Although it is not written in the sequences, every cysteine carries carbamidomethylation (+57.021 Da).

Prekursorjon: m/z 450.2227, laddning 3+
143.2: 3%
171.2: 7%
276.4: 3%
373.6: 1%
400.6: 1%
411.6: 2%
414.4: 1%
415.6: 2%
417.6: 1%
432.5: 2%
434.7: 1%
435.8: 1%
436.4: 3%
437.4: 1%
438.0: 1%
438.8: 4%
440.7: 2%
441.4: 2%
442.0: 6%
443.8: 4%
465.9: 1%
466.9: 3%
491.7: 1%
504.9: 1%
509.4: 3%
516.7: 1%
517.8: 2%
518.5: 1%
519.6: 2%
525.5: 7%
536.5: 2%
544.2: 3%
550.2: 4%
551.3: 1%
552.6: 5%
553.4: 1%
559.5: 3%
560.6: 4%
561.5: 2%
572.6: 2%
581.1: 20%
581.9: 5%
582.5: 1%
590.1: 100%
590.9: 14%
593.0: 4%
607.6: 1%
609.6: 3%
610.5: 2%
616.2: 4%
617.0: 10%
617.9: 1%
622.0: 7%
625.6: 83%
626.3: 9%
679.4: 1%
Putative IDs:
  VAEKIEENCTR [very high, 99%]
Mass error: +0.7 ppm; Bond coverage: 6 of 10; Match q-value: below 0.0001
Annotated peaks:
mz,ion
143.2,a(2)
171.2,b(2)
276.4,y(2)
436.4,y(3)
525.5,y(8)++
550.2,y(4)
551.3,y(4) isotope
581.1,y(9)-H2O++
590.1,y(9)++
625.6,y(10)++

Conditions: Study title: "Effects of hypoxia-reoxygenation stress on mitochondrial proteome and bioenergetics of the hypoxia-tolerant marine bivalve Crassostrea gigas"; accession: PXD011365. Organism of origin: Magallana gigas. Sample conditions: material: gill mitochondria; extract: phosphoprotein-enriched mitochondrial proteins. Peptides were produced with trypsin as the protease. Fragment tolerance: 0.5 m/z.